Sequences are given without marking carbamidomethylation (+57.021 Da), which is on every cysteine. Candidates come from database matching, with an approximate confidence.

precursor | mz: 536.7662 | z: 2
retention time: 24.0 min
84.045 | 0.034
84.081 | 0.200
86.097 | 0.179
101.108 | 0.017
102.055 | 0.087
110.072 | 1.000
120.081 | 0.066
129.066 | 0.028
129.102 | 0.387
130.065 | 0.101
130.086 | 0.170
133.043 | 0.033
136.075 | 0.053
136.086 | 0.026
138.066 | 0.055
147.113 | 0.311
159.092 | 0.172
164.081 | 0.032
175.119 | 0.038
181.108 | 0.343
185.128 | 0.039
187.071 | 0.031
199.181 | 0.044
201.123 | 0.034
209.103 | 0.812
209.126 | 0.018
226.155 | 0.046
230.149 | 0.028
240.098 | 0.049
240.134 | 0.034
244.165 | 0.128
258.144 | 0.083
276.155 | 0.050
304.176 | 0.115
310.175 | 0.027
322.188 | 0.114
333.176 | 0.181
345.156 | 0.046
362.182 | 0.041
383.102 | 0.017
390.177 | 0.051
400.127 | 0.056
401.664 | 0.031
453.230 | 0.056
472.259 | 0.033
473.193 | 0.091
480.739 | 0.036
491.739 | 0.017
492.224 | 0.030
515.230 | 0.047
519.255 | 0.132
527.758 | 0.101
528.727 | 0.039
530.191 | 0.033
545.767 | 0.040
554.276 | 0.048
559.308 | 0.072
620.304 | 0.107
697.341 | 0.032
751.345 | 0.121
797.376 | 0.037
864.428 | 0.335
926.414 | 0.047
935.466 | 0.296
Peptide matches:
* HALMTWGEK	secure
Mods: none
Calculated monoisotopic mass: 1071.5172 Da
Precursor error: +0.6 ppm
Share of listed intensity explained: 79%
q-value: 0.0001
Protein: EF-hand domain-containing protein (PSYICH_LOCUS14767, A0A9P0D530)
Residues: 149-157
Stretches of unproven order: none
Matched peaks: 84.045: E-H2O immonium, 84.081: K-NH3 immonium, 86.097: L/I immonium, 101.108: K immonium, 102.055: E immonium, 110.072: H immonium, 129.102: y1-H2O, 130.086: y1-NH3, 147.113: y1, 159.092: W immonium, 181.108: a2, 185.128: AL internal, 187.071: GE internal, 209.103: b2, 258.144: y2-H2O, 276.155: y2, 304.176: b3-H2O, 322.188: b3, 333.176: y3, 345.156: TWG internal, 453.230: b4, 519.255: y4, 527.758: p-H2O++, 554.276: b5, 620.304: y5, 751.345: y6, 797.376: b7, 864.428: y7, 926.414: b8, 935.466: y8

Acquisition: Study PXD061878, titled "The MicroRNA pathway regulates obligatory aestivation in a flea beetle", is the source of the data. Source organism: Psylliodes chrysocephalus. Experimental condition: material: whole body, adult females (pool of 4). The proteins were cleaved with trypsin. Fragment spectra were generated by HCD and measured on Q Exactive.